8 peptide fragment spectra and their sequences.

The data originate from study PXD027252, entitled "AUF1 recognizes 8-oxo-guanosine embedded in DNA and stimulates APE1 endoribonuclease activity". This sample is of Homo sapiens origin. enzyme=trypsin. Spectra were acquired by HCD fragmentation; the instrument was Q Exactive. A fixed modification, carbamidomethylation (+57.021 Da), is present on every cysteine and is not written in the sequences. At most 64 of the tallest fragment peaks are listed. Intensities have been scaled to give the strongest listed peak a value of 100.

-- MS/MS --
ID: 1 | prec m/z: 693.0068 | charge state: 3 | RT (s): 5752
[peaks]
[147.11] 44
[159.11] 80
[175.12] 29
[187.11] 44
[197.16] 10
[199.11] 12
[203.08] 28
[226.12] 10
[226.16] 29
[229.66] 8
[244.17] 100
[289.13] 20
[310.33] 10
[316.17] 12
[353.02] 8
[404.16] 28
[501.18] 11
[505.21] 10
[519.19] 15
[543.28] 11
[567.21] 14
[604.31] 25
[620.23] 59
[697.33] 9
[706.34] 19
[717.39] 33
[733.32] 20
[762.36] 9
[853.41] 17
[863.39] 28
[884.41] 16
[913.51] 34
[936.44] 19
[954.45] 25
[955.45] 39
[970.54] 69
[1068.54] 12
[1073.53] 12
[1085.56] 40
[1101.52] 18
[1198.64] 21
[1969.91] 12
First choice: KIGDEYFTFITDCKDPK
Conf.: 99%
Precursor mass error: +5.4 ppm; Protein's organism: Homo sapiens
Fragment assignments: y1 (147.11); b4-17(2+) (199.11); y2-18 (226.16); y2 (244.17); internal DCK (404.16); internal TDCK (505.21); internal DCKD (519.19); b5 (543.28); b6 (706.34); b7 (853.41); y7 (863.39); b8-18 (936.44); b8 (954.45); a9 (1073.53); b9 (1101.52)

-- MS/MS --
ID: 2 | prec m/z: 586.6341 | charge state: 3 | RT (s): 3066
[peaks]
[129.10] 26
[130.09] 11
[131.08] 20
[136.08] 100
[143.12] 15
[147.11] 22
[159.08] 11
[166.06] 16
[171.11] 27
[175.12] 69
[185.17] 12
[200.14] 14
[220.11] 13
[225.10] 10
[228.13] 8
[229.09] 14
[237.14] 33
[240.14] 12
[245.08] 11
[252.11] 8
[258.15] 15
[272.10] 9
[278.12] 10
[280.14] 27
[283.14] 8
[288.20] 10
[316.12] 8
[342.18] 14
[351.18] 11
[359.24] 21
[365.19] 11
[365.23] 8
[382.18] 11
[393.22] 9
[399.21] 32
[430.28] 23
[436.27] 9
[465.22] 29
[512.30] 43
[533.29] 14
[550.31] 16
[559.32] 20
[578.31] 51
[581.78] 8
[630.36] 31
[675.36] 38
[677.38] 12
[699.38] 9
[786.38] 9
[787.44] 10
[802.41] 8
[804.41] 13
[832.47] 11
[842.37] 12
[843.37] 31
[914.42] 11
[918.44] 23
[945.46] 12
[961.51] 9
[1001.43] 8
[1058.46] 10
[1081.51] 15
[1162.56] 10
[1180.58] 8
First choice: VHNNIVYNEYISHR
Conf.: 99%
Precursor mass error: +9.1 ppm; Protein's organism: Homo sapiens
Fragment assignments: Y immonium (136.08); y1 (175.12); internal NI-28 (200.14); internal SH (225.10); internal NI (228.13); internal NN (229.09); b2 (237.14); internal HN (252.11); internal YN (278.12); internal NNI (342.18); b3 (351.18); y3-17 (382.18); y3 (399.21); b4 (465.22); y4 (512.30); a5 (550.31); b5 (578.31); y9-18(2+) (581.78); y5 (675.36); b6 (677.38); y6-18 (786.38); y6 (804.41); y7 (918.44); y8 (1081.51); y9-18 (1162.56); y9 (1180.58)

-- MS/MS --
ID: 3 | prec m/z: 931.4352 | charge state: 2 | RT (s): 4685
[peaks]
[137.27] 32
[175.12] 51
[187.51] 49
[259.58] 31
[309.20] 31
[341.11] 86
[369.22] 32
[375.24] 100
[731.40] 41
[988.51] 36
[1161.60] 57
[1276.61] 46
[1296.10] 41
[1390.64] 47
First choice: EDNLNDSSQQLQDSLR
Conf.: 90%
Precursor mass error: +5.8 ppm; Protein's organism: Homo sapiens
Fragment assignments: y1 (175.12); b3-18 (341.11); y3 (375.24); y6 (731.40); y10 (1161.60); y11 (1276.61); y12 (1390.64)

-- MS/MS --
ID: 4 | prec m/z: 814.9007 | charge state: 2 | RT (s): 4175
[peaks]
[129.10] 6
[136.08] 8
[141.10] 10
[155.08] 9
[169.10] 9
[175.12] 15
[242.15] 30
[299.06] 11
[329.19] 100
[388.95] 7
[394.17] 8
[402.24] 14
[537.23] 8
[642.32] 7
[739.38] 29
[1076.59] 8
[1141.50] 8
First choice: IQFVGACNPPTDPGR
Conf.: 90%
Precursor mass error: +5.6 ppm; Protein's organism: Homo sapiens
Fragment assignments: internal PG (155.08); y1 (175.12); b2 (242.15); y3 (329.19); y6 (642.32); y7 (739.38); y11 (1141.50)

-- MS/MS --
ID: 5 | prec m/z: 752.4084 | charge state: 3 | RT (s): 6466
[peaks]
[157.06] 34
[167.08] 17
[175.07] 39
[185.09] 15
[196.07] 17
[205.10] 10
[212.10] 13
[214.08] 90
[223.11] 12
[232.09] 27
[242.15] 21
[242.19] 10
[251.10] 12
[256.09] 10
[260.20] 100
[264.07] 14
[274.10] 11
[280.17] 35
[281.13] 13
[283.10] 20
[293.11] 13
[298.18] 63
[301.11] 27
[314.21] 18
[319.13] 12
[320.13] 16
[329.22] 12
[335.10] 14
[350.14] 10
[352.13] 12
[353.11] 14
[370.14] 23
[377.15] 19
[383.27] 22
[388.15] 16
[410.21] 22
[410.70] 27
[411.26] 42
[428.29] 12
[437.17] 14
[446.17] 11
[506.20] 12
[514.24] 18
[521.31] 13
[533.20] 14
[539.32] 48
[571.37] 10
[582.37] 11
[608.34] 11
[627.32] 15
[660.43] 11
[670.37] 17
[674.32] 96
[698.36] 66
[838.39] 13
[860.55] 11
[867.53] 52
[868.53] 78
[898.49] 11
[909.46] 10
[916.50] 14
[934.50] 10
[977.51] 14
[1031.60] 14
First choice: RNQDLAPNSAEQASILSLVTK
Conf.: 90%
Precursor mass error: +5.2 ppm; Protein's organism: Homo sapiens
Fragment assignments: y3-18 (329.22); b4 (514.24); b5 (627.32); y6 (660.43); a6 (670.37); b6 (698.36); y8 (860.55); b8 (909.46)

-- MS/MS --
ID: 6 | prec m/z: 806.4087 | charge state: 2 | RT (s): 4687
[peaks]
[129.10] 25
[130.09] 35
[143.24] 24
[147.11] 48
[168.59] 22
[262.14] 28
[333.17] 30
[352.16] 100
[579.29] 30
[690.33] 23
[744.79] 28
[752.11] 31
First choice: VDHVQMIVLDEADK
Conf.: 90%
Precursor mass error: +3.4 ppm; Protein's organism: Homo sapiens
Fragment assignments: y1-18 (129.10); y1-17 (130.09); y1 (147.11); y2 (262.14); y3 (333.17); b3 (352.16); b5 (579.29); y6 (690.33)

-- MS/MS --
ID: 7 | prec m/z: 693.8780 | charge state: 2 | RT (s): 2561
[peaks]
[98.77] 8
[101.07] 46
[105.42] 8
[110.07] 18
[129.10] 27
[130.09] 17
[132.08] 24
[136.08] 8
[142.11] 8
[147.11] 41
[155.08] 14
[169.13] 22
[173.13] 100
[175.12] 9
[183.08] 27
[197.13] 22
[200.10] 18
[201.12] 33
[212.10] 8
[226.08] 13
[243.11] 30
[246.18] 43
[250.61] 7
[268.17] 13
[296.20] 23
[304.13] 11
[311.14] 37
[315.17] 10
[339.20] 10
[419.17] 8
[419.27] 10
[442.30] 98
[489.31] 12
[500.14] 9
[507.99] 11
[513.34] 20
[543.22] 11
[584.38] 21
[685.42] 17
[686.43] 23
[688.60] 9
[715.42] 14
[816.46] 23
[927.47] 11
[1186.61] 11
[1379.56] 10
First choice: TVNQQTMAAPVVK
Conf.: 99%
Precursor mass error: +5.6 ppm; Protein's organism: Homo sapiens
Fragment assignments: Q immonium (101.07); y1-18 (129.10); y1-17 (130.09); y1 (147.11); internal PV-28 (169.13); a2 (173.13); internal PV (197.13); b2 (201.12); internal NQ (243.11); y2 (246.18); internal APV (268.17); internal PVV (296.20); internal TMA (304.13); b3 (315.17); internal AAPV (339.20); y4 (442.30); y5 (513.34); y6 (584.38); y7 (715.42); y8 (816.46); y11 (1186.61)

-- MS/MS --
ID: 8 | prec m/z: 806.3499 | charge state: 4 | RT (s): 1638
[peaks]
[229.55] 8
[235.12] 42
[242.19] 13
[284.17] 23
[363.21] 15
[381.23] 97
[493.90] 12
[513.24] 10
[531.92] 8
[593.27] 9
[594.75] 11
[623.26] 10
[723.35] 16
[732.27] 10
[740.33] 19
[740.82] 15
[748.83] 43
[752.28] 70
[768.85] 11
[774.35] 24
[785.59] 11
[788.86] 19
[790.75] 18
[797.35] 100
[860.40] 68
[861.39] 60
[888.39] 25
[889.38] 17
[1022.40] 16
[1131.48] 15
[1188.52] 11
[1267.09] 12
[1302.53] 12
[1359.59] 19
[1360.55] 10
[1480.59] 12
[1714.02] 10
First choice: LKTDNAGDQHGGGGGGGGGAGAAGGGGGGENYDDPHK
Conf.: 90%
Precursor mass error: -1.2 ppm; Protein's organism: Homo sapiens
Fragment assignments: internal PH (235.12); b2 (242.19); y2 (284.17); y3-18 (363.21); y3 (381.23); b17(3+) (493.90); y5-18 (593.27); y11(2+) (594.75); y12(2+) (623.26); b17(2+) (740.33); b18(2+) (768.85); y6 (774.35); b19(2+) (797.35); b21(2+) (861.39); y7 (888.39); y10 (1131.48); y13 (1302.53)